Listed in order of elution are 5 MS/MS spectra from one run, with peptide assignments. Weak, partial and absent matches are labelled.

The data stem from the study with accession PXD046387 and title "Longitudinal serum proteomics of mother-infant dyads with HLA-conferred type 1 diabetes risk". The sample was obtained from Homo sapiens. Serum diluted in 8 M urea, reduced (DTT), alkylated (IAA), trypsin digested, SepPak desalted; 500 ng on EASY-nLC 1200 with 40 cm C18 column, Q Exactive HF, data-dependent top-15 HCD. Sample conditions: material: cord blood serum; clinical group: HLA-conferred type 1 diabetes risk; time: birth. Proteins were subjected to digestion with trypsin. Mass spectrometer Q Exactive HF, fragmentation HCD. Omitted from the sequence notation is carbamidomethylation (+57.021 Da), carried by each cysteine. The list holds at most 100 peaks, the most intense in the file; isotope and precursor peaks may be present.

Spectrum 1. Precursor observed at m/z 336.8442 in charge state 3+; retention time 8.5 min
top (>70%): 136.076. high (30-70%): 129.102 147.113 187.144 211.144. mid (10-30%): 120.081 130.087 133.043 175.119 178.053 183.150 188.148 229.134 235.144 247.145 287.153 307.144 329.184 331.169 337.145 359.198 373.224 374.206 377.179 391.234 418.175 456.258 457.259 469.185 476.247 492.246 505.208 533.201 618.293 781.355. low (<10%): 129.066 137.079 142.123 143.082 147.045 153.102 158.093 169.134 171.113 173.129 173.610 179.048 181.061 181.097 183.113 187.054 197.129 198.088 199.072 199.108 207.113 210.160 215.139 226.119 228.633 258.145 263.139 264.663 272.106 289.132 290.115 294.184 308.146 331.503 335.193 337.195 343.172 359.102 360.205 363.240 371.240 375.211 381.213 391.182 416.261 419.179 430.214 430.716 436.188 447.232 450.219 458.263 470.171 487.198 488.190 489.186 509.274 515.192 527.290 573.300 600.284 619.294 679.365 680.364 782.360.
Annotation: 147.11 y1; 307.14 y2; 436.19 y3; 505.21 y4; 618.29 y5; 781.36 y6; 391.18 y6++; 391.23 b3; 129.10 y1-H2O; 130.09 y1-NH3; 289.13 y2-H2O; 290.12 y2-NH3; 418.18 y3-H2O; 487.20 y4-H2O; 600.28 y5-H2O; 210.16 b2-H2O; 211.14 b2-NH3; 373.22 b3-H2O; 374.21 b3-NH3; 363.24 a3; 331.17 precursor-NH3+++; 359.10 int(S(-h2o)EC); 133.04 imm(C(cam)); 136.08 imm(Y); 137.08 imm(Y) iso1; 308.15 y2 iso1; 331.50 precursor-NH3+++ iso1; 375.21 b3-NH3 iso1; 419.18 y3-H2O iso1; 619.29 y5 iso1; 782.36 y6 iso1
Interpretation: KVYLS(-h2o)ECK
How sure: 70%
Competing matches: KVYLSE(-h2o)CK 15%
The fragments leave the site open.
Species: Homo sapiens
Precursor neutral mass: 1007.511 Da

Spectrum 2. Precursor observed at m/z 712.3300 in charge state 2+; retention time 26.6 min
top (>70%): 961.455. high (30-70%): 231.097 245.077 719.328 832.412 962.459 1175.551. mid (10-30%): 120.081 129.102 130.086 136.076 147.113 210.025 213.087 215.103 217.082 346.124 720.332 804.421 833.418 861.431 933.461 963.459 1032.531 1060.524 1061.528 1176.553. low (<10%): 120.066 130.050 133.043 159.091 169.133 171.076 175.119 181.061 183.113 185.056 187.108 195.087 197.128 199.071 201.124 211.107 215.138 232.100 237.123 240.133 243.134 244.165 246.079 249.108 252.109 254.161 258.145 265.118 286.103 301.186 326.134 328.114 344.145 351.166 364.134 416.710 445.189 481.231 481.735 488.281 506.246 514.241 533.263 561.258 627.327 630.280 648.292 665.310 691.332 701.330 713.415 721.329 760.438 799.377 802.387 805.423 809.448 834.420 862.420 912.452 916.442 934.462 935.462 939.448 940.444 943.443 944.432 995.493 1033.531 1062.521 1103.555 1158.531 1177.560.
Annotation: 120.07 y1; 249.11 y2; 364.13 y3; 254.16 b2; 561.26 b4; 648.29 b5; 719.33 b6; 832.41 b7; 416.71 b7++; 961.46 b8; 481.23 b8++; 1060.52 b9; 1175.55 b10; 231.10 y2-H2O; 346.12 y3-H2O; 445.19 y4-H2O; 630.28 b5-H2O; 351.17 b6-H2O++; 943.44 b8-H2O; 944.43 b8-NH3; 1158.53 b10-NH3; 533.26 a4; 691.33 a6; 804.42 a7; 933.46 a8; 1032.53 a9; 187.11 int(VD-CO); 215.10 int(VD); 215.14 int(LE-CO); 217.08 int(DE-CO); 243.13 int(LE); 245.08 int(DE); 326.13 int(EVD-H2O); 344.15 int(EVD); 120.08 imm(F); 133.04 imm(C(cam)); 232.10 y2-H2O iso1; 246.08 int(DE) iso1; 481.74 b8++ iso1; 720.33 b6 iso1; 805.42 a7 iso1; 833.42 b7 iso1; 834.42 b7 iso2; 934.46 a8 iso1; 935.46 a8 iso2; 962.46 b8 iso1; 963.46 b8 iso2; 1033.53 a9 iso1; 1061.53 b9 iso1; 1176.55 b10 iso1; 1177.56 b10 iso2
Interpretation: RPCFSALEVDET
How sure: 99%
Molecular formula: C60H94N16O22S
Species: Homo sapiens
Precursor neutral mass: 1422.645 Da
Residues the ladder does not order: R1-P2, C3-F4

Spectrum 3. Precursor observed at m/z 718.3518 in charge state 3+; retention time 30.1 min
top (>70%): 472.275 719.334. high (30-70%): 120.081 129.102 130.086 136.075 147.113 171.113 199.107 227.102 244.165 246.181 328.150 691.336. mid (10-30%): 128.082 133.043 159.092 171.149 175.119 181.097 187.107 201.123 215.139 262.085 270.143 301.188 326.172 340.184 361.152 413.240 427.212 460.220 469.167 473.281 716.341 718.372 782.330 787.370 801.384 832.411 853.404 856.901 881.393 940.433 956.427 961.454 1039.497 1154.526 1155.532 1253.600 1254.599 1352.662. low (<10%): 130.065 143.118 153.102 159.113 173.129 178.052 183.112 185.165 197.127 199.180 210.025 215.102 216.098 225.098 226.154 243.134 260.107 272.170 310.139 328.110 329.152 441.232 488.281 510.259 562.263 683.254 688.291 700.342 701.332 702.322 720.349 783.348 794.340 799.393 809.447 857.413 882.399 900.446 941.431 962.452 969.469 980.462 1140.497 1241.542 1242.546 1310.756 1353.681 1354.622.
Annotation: no ion series assigned
Interpretation: not identified
Precursor neutral mass: 2152.034 Da

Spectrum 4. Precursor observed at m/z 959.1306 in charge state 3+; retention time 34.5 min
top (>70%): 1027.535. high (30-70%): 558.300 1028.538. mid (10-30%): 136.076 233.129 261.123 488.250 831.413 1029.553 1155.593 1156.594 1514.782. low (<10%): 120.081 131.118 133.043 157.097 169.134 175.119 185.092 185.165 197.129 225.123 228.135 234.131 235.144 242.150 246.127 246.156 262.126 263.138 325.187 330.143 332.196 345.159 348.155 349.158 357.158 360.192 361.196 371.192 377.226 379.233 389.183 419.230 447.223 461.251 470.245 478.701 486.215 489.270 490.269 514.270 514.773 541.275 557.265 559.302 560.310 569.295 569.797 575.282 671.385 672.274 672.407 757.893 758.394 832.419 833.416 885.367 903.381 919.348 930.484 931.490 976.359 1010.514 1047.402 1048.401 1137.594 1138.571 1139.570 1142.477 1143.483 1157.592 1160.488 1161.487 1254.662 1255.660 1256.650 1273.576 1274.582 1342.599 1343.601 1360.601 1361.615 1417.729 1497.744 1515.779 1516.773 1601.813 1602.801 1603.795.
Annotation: 175.12 y1; 246.16 y2; 461.25 y5; 558.30 y6; 671.39 y7; 831.41 y8; 930.48 y9; 1027.54 y10; 514.27 y10++; 1155.59 y11; 1254.66 y12; 1417.73 y13; 1514.78 y14; 757.89 y14++; 1601.81 y15; 242.15 b2; 371.19 b3; 486.22 b4; 557.27 b5; 672.27 b6; 976.36 b9; 1047.40 b10; 1160.49 b11; 1273.58 b12; 1360.60 b13; 541.28 y6-NH3; 1010.51 y10-NH3; 1137.59 y11-H2O; 1138.57 y11-NH3; 569.30 y11-H2O++; 1497.74 y14-NH3; 225.12 b2-NH3; 1142.48 b11-H2O; 1342.60 b13-H2O; 157.10 int(SP-CO); 169.13 int(PV-CO); 185.09 int(SP); 197.13 int(PV); 228.14 int(VQ); 233.13 int(PY-CO); 235.14 int(YV-CO); 261.12 int(PY); 263.14 int(YV); 325.19 int(VQP); 330.14 int(SPY-H2O); 345.16 int(CAL); 348.16 int(SPY); 357.16 int(PVC); 360.19 int(PYV); 447.22 int(SPYV); 470.25 int(PVCL); 488.25 int(PYVQ); 133.04 imm(C(cam)); 136.08 imm(Y); 234.13 int(PY-CO) iso1; 262.13 int(PY) iso1; 349.16 int(SPY) iso1; 361.20 int(PYV) iso1; 514.77 y10++ iso1; 559.30 y6 iso1; 560.31 y6 iso2; 569.80 y11-H2O++ iso1; 758.39 y14++ iso1; 832.42 y8 iso1; 833.42 y8 iso2; 931.49 y9 iso1; 1028.54 y10 iso1; 1048.40 b10 iso1; 1139.57 y11-NH3 iso1; 1143.48 b11-H2O iso1; 1156.59 y11 iso1; 1157.59 y11 iso2; 1161.49 b11 iso1; 1255.66 y12 iso1; 1274.58 b12 iso1; 1343.60 b13-H2O iso1; 1361.62 b13 iso1; 1515.78 y14 iso1; 1516.77 y14 iso2
Interpretation: LQEDADGSCALLSPYVQPVCLPSGAAR selected as M+1
How sure: 90%
Molecular formula: C122H196N34O42S2
Precursor neutral mass: 2874.370 Da (M+1 peak)
Residues the ladder does not order: L1-Q2, G7-C9, S23-A25

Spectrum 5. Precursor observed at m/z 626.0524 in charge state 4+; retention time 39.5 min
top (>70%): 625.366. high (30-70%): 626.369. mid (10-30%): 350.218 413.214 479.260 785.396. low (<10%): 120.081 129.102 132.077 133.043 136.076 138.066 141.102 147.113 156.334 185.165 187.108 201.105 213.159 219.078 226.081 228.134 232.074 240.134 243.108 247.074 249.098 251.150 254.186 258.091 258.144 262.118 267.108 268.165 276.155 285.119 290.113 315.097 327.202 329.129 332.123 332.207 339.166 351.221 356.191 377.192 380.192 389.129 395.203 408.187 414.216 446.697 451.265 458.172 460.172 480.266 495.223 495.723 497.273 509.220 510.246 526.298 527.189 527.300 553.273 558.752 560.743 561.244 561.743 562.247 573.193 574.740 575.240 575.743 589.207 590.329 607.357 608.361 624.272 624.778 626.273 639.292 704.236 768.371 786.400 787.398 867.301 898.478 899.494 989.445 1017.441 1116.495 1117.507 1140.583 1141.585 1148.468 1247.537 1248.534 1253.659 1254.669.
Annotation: no ion series assigned
Interpretation: unidentified
Precursor neutral mass: 2500.180 Da